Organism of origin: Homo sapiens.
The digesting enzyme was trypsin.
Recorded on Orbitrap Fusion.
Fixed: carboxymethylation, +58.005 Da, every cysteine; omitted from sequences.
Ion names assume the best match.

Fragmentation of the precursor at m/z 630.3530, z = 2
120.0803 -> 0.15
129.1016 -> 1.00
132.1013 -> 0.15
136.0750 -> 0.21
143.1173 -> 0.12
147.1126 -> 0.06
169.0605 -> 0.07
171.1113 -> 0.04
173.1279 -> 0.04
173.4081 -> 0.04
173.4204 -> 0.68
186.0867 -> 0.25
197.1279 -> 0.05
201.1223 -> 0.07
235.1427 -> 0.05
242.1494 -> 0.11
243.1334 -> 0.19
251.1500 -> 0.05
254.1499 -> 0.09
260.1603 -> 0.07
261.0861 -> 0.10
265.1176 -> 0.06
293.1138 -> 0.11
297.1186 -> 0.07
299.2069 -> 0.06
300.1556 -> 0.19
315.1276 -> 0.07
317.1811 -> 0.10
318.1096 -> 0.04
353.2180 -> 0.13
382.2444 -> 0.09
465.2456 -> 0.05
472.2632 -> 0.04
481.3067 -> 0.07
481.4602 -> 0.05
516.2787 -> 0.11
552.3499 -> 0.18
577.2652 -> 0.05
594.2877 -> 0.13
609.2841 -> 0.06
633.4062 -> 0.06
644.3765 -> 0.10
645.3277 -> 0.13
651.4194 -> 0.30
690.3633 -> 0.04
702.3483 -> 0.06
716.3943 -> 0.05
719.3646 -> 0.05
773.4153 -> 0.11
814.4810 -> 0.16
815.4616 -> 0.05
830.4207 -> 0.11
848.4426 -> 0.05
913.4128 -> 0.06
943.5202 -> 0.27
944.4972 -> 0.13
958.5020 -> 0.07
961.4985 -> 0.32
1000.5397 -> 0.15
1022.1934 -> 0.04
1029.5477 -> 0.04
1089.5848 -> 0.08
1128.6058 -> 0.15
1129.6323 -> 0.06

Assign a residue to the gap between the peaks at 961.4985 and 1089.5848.
The residue mass of lysine (K) is 128.0950, which matches the gap of 128.0863.

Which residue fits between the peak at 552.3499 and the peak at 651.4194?
Peak-to-peak difference 99.0695; matches valine (V), residue mass 99.0684.

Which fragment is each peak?
y1+ = 132.1013; y2+ = 260.1603; y3+ = 317.1811; y5+ = 609.2841; y9+ = 961.4985; y10+ = 1089.5848; b2+ = 171.1113; b3+ = 299.2069; b6+ = 552.3499; b7+ = 651.4194; b8+ = 814.4810; b9+ = 943.5202; b9++ = 472.2632; b10+ = 1000.5397; b11+ = 1128.6058; y2-H2O+ = 242.1494; y2-NH3+ = 243.1334; y3-NH3+ = 300.1556; b7-H2O+ = 633.4062; a2+ = 143.1173; internal PGV = 254.1499; internal EGQ-H2O = 297.1186; internal EGQ = 315.1276; internal PGVV = 353.2180; internal KPGV = 382.2444; internal PGVVY = 516.2787; imm Y = 136.0750

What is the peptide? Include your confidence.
{"GLKPGVVYEGQL": "confident"}

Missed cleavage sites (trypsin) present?
None present.

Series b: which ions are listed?
b2, b3, b6, b7, b8, b9, b10 and b11.